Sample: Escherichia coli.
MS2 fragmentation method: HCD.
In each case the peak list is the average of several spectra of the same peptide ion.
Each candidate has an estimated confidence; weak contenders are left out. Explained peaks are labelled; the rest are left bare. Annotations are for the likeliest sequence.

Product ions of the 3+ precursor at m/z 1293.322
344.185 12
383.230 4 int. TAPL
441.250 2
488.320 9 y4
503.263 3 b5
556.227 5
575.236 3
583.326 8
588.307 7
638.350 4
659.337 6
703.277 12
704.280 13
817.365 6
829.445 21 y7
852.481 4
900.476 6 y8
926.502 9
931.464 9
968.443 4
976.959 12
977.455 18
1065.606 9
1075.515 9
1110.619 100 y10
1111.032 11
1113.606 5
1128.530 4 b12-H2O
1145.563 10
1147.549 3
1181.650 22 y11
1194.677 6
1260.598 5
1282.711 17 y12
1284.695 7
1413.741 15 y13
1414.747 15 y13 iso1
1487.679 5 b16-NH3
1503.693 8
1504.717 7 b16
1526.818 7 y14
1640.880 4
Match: LQGGFTGGN(+0.98)VDVDGSVSSQFLTALLMTAPLAPEDTVIR [75%]; or LQGGFTGGNVDVDGSVSSQ(+0.98)FLTALLMTAPLAPEDTVIR [15%]
Protein's organism: Escherichia coli